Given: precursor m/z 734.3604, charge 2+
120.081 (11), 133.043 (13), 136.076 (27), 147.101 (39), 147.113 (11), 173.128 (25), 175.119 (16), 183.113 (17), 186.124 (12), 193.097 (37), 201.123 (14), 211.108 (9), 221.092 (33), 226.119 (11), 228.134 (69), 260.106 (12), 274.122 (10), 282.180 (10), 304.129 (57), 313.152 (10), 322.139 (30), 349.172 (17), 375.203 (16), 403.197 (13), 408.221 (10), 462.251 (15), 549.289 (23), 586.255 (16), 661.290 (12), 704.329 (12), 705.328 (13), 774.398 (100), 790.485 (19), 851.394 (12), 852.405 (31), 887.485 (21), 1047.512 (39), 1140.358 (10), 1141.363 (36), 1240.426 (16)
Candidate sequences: {"GYTVC(+57.02)LPQSLSDK": "99%"}
Mods: carbamidomethylation on C5 | Error: -0.9 ppm | Backbone bonds with an ion: 9 of 12 | Protein's organism: Chlamydomonas reinhardtii | Neutral mass: 1466.706 Da
Annotated peaks: imm(C(cam)) (133.043), imm(Y) (136.076), y1 (147.113), int. TV-CO (173.128), int. TV-H2O (183.113), a2 (193.097), int. TV (201.123), b2 (221.092), int. PQ (226.119), int. VC(+57.02) (260.106), int. C(+57.02)L (274.122), b3-H2O (304.129), int. PQS (313.152), b3 (322.139), y3 (349.172), b4-H2O (403.197), y4 (462.251), y5 (549.289), y7 (774.398), y8 (887.485), y9 (1047.512)

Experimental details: Sample source (organism): Chlamydomonas reinhardtii. Recorded for this sample: strain: 21gr (CC-1690, mt+); genotype: wild type; material: cilia. The digest was prepared with trypsin. Run on Q Exactive HF, fragmented with HCD.